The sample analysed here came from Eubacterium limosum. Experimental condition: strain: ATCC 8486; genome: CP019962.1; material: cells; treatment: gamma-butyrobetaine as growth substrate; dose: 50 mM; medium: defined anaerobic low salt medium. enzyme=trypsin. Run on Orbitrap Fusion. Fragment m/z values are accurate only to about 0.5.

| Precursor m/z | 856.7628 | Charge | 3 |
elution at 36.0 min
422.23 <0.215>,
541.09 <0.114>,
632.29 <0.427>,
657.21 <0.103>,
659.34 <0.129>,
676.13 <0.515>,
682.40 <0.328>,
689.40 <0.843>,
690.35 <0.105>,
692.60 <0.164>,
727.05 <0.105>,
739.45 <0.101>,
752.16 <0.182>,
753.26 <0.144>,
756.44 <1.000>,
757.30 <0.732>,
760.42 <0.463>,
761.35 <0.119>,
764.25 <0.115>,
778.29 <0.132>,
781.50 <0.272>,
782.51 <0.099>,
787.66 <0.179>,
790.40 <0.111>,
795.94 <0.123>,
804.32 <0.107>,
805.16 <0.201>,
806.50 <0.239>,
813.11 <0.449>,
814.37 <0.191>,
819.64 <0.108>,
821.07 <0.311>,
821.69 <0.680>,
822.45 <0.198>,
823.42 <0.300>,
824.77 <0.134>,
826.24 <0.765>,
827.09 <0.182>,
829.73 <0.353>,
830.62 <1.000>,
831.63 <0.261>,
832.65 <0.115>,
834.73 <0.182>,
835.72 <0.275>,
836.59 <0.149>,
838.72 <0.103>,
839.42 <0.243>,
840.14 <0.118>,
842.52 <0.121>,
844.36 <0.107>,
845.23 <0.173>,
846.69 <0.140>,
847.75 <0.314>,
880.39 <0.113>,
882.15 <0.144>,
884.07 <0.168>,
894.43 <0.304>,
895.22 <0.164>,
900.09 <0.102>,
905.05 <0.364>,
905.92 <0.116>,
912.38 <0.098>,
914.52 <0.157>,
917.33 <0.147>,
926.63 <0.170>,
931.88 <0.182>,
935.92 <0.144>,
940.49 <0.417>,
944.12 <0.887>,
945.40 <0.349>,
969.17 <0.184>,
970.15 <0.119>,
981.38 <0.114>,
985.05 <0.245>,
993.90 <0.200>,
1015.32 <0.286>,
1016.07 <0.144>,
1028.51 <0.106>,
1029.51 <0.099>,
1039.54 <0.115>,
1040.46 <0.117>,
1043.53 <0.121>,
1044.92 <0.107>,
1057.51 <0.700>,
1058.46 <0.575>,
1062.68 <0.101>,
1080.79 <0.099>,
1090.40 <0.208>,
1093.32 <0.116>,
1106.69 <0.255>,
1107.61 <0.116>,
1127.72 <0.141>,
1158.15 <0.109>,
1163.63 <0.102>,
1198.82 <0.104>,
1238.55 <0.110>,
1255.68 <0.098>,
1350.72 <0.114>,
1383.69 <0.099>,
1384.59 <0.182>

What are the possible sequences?
ELNPEVVYIPDYYNVAGPIM(ox)QK (0.99)

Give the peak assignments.
422.23 -> y(3), 632.29 -> y(5), 682.40 -> b(6), 689.40 -> y(6), 690.35 -> y(6) iso1, 756.44 -> y(13)^2, 760.42 -> y(7), 761.35 -> y(7) iso1, 781.50 -> b(7), 782.51 -> b(7) iso1, 813.11 -> y(14)^2, 894.43 -> y(15)^2, 905.05 -> b(15)^2, 940.49 -> b(16)^2, 944.12 -> y(16)^2, 969.17 -> b(17)^2, 1039.54 -> b(9)-H2O, 1057.51 -> b(9), 1058.46 -> b(9) iso1, 1106.69 -> y(19)^2, 1163.63 -> y(20)^2

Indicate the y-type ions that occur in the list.
y3, y5, y6, y7, y13, y14, y15, y16, y19 and y20.

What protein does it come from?
ABC transporter substrate-binding protein (B2M23_08740, A0AAC9W369), residues 229 to 250 (other genes whose proteins hold it: 1).

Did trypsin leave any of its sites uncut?
No missed sites.